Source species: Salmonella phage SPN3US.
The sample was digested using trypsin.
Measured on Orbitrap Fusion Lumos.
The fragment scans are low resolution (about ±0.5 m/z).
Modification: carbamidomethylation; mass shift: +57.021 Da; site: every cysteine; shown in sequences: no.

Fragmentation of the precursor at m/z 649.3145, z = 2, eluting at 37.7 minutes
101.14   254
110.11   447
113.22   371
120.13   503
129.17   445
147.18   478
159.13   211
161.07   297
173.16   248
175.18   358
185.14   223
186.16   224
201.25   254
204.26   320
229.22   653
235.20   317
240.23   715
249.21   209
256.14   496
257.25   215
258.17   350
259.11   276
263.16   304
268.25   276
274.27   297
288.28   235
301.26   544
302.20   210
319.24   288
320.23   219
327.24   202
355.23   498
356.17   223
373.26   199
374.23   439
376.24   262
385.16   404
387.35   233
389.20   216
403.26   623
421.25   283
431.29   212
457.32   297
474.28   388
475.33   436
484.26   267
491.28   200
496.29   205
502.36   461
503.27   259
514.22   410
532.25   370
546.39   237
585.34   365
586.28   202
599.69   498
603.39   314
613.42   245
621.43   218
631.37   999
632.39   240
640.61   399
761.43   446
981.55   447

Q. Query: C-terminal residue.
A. K, that is, lysine.

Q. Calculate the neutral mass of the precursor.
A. Computed: 1296.614 Da. Method: (m/z − 1.00728) × 2.

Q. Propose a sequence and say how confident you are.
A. GMQGYSAQSIQK
Reliability: high
Runners-up: -

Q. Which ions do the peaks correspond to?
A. {"y1-H2O": 129.17, "y1": 147.18, "a2": 161.07, "b4": 374.23, "y4-H2O": 457.32, "y4": 475.33, "y9++": 491.28, "y5": 603.39, "parent-H2O++": 640.61, "y7": 761.43, "y9": 981.55}

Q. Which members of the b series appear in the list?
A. b4.